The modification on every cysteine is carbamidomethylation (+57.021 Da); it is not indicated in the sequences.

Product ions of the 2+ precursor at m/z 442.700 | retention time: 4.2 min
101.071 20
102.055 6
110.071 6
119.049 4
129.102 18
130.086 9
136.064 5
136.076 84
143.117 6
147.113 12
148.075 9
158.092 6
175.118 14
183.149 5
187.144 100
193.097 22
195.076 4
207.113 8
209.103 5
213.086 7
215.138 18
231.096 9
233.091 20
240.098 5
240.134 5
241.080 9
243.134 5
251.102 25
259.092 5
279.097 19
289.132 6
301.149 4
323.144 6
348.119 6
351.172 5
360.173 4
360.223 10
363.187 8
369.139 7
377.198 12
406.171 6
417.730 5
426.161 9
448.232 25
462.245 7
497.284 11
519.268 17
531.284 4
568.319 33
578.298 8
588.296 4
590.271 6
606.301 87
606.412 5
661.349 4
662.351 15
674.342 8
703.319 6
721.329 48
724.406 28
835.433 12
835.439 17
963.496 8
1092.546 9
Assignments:
ion	m/z
y1 +R	175.118
y3 +AM	377.198
y4 +A	448.232
y5 +A	519.268
y6 +S	606.301
y7 +D	721.329
b2 +YD	279.097
y1-17	158.092
y2-17	289.132
y3-17	360.173
y6-18	588.296
y7-18	703.319
b3-18	348.119
a2	251.102
int(SAAA)	301.149
immonium Y	136.076
First choice: YDSAAAMR, 99%
Mods: none; Calculated mass: 883.3858 Da; Matched intensity: 40%; Bond coverage: 6 of 7; Observed mass: 883.385 Da; Residues the ladder does not order: A6-M7

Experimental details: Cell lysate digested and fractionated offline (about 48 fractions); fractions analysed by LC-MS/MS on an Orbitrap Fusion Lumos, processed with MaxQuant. The peptides result from digestion with trypsin. Which instrument? Orbitrap Fusion Lumos.